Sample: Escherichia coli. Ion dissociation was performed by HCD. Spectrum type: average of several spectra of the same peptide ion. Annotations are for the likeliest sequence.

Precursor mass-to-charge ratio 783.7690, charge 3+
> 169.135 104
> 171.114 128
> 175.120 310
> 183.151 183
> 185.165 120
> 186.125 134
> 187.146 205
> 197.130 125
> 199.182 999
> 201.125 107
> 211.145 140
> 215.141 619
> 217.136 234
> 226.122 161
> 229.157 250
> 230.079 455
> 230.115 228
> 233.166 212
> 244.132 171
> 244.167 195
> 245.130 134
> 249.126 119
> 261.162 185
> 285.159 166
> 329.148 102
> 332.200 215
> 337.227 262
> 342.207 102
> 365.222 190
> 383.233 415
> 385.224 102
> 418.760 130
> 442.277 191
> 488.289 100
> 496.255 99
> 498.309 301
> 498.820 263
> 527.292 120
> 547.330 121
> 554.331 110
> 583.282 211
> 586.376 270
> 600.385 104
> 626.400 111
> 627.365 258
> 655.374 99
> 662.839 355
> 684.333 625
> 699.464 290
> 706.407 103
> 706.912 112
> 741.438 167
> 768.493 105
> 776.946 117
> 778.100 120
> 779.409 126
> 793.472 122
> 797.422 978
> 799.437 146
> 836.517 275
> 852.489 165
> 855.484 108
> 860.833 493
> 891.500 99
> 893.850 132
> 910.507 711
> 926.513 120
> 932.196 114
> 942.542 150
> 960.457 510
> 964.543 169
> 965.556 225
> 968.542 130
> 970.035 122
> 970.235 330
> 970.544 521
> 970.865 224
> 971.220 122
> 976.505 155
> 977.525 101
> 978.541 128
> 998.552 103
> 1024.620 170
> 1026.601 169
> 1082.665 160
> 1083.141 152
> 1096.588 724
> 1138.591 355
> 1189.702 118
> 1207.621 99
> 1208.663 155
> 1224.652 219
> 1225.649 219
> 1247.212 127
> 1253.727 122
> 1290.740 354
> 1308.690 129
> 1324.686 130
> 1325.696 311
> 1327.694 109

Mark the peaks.
y1 (175.120); y4 (496.255); y5 (583.282); y6 (684.333); y7 (797.422); y8 (910.507); y9 (1096.588); y10 (1224.652); y11 (1325.696); y16++ (926.513); b3 (385.224); b4 (498.309); b5 (626.400); b6 (741.438); b9 (1024.620); b11 (1253.727); b11++ (627.365); b13++ (776.946); y7-H2O (779.409); y10-NH3 (1207.621); y11-NH3 (1308.690); b10-H2O++ (554.331); parent-NH3+++ (778.100); int(DII) (342.207); y10 13C (1225.649)

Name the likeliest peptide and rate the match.
RDIIKDGILTQWLLTSYSAR [0.99]

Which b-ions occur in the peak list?
b3, b4, b5, b6, b9, b11 and b13.